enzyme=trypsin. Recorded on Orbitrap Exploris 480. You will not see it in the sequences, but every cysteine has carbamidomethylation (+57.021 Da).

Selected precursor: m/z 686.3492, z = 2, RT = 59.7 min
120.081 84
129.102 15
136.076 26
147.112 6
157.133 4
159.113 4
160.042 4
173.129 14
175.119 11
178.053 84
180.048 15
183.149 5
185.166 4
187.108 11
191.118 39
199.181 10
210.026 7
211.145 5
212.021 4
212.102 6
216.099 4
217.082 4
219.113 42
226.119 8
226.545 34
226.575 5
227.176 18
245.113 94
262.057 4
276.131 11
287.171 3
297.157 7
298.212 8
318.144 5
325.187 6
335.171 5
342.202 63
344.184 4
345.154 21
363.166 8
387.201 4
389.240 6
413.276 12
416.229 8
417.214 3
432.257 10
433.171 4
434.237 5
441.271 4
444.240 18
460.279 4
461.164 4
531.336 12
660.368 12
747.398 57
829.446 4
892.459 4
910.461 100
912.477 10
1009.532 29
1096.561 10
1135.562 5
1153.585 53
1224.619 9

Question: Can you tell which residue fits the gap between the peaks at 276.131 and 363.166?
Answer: Observed 87.035, residue mass 87.032, matched to serine (S).

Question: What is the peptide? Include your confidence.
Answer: {"FAGSVYSEVTGVR": "secure, 99%"}

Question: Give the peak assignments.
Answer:
120.081 → F immonium
136.076 → Y immonium
159.113 → int. SV-CO
175.119 → y1
187.108 → int. SV
191.118 → a2
216.099 → int. AGS
217.082 → int. SE
219.113 → b2
276.131 → b3
335.171 → a4
345.154 → b4-H2O
363.166 → b4
432.257 → y4
660.368 → y6
747.398 → y7
892.459 → y8-H2O
910.461 → y8
1009.532 → y9
1096.561 → y10
1135.562 → y11-H2O
1153.585 → y11
1224.619 → y12

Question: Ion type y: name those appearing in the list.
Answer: y1, y4, y6, y7, y8, y9, y10, y11 and y12.